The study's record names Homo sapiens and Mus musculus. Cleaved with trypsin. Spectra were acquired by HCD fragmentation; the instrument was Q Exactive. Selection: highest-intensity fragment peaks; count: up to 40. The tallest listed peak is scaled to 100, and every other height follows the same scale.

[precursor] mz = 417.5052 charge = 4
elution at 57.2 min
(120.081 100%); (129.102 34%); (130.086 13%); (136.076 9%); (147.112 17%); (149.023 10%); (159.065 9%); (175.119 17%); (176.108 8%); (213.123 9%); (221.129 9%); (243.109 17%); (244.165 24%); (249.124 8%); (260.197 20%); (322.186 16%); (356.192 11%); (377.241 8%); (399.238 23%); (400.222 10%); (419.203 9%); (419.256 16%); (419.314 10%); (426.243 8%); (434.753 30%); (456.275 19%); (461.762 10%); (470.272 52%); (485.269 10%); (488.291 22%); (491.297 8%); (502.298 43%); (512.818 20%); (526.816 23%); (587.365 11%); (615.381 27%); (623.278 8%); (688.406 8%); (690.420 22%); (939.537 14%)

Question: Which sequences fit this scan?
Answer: KLRQNLDALLNQLK, 99%

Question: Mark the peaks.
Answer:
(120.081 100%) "unassigned"; (129.102 34%) "y1-H2O"; (130.086 13%) "y1-NH3"; (136.076 9%) "unassigned"; (147.112 17%) "y1"; (149.023 10%) "unassigned"; (159.065 9%) "unassigned"; (175.119 17%) "unassigned"; (176.108 8%) "unassigned"; (213.123 9%) "unassigned"; (221.129 9%) "unassigned"; (243.109 17%) "unassigned"; (244.165 24%) "unassigned"; (249.124 8%) "unassigned"; (260.197 20%) "y2"; (322.186 16%) "unassigned"; (356.192 11%) "internal-QNL"; (377.241 8%) "b6++"; (399.238 23%) "unassigned"; (400.222 10%) "unassigned"; (419.203 9%) "unassigned"; (419.256 16%) "unassigned"; (419.314 10%) "unassigned"; (426.243 8%) "b7-NH3++"; (434.753 30%) "b7++"; (456.275 19%) "unassigned"; (461.762 10%) "b8-NH3++"; (470.272 52%) "b8++"; (485.269 10%) "y4-NH3"; (488.291 22%) "unassigned"; (491.297 8%) "unassigned"; (502.298 43%) "y4"; (512.818 20%) "unassigned"; (526.816 23%) "b9++"; (587.365 11%) "unassigned"; (615.381 27%) "y5"; (623.278 8%) "unassigned"; (688.406 8%) "unassigned"; (690.420 22%) "unassigned"; (939.537 14%) "b8"

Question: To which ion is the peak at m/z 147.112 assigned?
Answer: The peak at m/z 147.112 is the ion y1, which here means the last residue (K), charge 1+.

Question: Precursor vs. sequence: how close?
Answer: Compared with the calculated m/z (417.5045), the error amounts to +1.6 ppm.

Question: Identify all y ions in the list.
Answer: y1, y2, y4 and y5.

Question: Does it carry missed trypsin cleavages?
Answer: 2; cleavage was missed after K1 and R3.